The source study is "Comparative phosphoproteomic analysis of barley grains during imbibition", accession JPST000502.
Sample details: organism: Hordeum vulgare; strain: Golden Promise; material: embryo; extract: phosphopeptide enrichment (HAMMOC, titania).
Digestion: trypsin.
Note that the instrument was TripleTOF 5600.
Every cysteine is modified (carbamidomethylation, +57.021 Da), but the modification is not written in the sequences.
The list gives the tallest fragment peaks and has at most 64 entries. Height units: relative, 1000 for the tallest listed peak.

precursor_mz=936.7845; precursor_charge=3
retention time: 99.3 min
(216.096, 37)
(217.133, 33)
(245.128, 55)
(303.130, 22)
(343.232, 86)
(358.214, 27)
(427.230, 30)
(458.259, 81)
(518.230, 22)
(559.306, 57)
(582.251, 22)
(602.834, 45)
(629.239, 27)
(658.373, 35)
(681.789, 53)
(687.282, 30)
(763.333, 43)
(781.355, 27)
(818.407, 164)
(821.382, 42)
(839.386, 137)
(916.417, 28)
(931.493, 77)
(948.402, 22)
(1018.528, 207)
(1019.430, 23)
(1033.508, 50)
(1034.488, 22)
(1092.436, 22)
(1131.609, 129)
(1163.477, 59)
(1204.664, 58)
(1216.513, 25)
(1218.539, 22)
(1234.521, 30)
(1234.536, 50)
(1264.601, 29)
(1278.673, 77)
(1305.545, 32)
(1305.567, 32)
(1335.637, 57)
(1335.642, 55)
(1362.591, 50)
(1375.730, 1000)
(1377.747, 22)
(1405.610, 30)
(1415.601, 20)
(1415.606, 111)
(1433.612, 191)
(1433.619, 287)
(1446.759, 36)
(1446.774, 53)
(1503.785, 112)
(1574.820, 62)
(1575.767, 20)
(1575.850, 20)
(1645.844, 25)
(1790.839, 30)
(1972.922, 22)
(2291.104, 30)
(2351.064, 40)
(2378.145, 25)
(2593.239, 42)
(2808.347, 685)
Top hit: SQSQS[Phospho]PRSPGAAAGAPFLSICVTDPVK (confidence 0.55); alternatively SQSQSPRS[Phospho]PGAAAGAPFLSICVTDPVK (confidence 0.40)
The fragments leave the site open.
Observed mass: 2807.332 Da
Interpreted peaks, assuming the first: 216.096 -> b2, 217.133 -> internal PF-CO, 245.128 -> internal PF, 303.130 -> b3, 343.232 -> y3, 358.214 -> internal PFL, 458.259 -> y4, 559.306 -> y5, 582.251 -> b11²⁺, 658.373 -> y6, 681.789 -> b14²⁺, 818.407 -> y7, 839.386 -> b17²⁺, 931.493 -> y8, 1018.528 -> y9, 1092.436 -> b10, 1131.609 -> y10, 1163.477 -> b11, 1216.513 -> b12-H2O, 1234.521 -> b12, 1264.601 -> b14-H3PO4, 1278.673 -> y11, 1305.567 -> b13, 1335.642 -> b15-H3PO4, 1362.591 -> b14, 1375.730 -> y12, 1405.610 -> a15, 1415.606 -> b15-H2O, 1433.619 -> b15, 1446.759 -> y13, 1503.785 -> y14, 1574.820 -> y15, 1645.844 -> y16, 1790.839 -> b18, 1972.922 -> b20-H2O, 2351.064 -> b23, 2378.145 -> y23, 2593.239 -> y25, 2808.347 -> precursor